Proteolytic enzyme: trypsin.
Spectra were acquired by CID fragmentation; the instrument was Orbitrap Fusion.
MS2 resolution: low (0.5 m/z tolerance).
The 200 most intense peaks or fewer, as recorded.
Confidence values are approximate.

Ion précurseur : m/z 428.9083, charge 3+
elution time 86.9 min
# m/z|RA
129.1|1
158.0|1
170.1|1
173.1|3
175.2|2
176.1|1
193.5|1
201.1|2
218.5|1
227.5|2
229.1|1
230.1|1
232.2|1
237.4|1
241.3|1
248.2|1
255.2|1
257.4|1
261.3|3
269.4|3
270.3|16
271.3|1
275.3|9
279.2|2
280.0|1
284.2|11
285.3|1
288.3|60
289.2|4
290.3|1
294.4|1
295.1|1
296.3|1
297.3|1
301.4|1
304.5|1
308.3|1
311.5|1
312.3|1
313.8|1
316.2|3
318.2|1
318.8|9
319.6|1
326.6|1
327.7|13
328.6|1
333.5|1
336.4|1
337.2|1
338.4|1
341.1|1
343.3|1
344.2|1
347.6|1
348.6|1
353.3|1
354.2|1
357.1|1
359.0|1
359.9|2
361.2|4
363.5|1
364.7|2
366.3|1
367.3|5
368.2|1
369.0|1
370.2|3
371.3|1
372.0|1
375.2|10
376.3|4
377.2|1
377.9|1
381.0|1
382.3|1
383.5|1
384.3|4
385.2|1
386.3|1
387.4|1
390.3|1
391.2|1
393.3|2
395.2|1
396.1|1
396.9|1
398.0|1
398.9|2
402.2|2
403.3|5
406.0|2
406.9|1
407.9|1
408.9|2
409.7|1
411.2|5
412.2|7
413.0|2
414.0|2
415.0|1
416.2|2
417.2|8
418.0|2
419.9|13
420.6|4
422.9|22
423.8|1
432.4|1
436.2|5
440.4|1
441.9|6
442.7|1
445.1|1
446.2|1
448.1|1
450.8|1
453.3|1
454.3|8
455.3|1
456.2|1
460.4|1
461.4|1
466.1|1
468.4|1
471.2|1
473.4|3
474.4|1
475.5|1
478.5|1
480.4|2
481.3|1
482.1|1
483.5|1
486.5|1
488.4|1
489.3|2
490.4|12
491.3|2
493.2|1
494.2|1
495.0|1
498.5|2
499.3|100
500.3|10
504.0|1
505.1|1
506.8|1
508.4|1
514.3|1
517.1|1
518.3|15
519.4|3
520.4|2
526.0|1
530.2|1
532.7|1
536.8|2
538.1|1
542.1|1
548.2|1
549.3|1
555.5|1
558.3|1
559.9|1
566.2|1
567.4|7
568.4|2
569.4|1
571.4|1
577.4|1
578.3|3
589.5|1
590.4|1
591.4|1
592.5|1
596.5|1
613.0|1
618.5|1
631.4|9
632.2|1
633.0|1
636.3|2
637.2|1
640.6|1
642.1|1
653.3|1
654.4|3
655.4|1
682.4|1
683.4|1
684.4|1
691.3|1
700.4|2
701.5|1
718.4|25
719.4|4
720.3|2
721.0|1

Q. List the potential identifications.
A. [TMT6plex]-HSLSLDDIR - near certain

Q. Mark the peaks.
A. 499.3 = b7^2 | 288.3 = y2 | 718.4 = y6 | 422.9 = prec-18^3 | 270.3 = y2-18 | 518.3 = y4 | 327.7 = b4^2 | 490.4 = b7-18^2 | 284.2 = b3^2 | 375.2 = b5-18^2 | 631.4 = y5 | 318.8 = b4-18^2 | 454.3 = b2 | 567.4 = b3 | 441.9 = b6^2 | 367.3 = b1 | 403.3 = y3 | 719.4 = y6 iso1 | 384.3 = b5^2 | 316.2 = y5^2 | 654.4 = b4 | 519.4 = y4 iso1 | 359.9 = y6^2 | 175.2 = y1 | 568.4 = b3 iso1 | 455.3 = b2 iso1 | 632.2 = y5 iso1 | 655.4 = b4 iso1 | 368.2 = b1 iso1

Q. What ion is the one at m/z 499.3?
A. mz=499.3; ion=b7^2; description=the first 7 residues (HSLSLDD), charge 2+

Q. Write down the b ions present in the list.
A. b1, b2, b3, b4, b5, b6 and b7.

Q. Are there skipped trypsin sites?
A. Missed sites: 0.